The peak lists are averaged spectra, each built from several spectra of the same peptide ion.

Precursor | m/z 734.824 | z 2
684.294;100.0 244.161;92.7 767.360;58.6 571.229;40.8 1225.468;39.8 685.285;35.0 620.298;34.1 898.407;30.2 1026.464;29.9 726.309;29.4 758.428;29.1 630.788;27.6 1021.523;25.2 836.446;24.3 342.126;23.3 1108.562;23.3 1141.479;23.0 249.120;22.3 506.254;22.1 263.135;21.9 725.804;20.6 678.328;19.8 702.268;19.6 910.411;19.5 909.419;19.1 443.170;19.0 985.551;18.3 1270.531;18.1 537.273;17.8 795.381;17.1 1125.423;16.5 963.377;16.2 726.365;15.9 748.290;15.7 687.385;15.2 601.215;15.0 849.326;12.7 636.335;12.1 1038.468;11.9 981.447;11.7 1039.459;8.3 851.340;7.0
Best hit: TPEDQMFNFDPK - 99%
Modified residues: none
Molecular formula: C65H93N15O22S
Calculated mass: 1467.6340 Da
Share of listed intensity explained: 61%
Bonds covered: 9 of 11
Fragment matches:
m/z 244.161: y2
m/z 342.126: int(PED)
m/z 443.170: b4
m/z 506.254: y4
m/z 571.229: b5
m/z 601.215: int(PEDQM)
m/z 620.298: y5
m/z 684.294: y11²⁺
m/z 702.268: b6
m/z 725.804: precursor-H2O²⁺
m/z 726.309: precursor-NH3²⁺
m/z 748.290: int(PEDQMF)
m/z 767.360: y6
m/z 849.326: b7
m/z 898.407: y7
m/z 963.377: b8
m/z 1026.464: y8
m/z 1141.479: y9
m/z 1225.468: b10
m/z 1270.531: y10

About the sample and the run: Species sampled: Zea mays. Ion dissociation was performed by CID.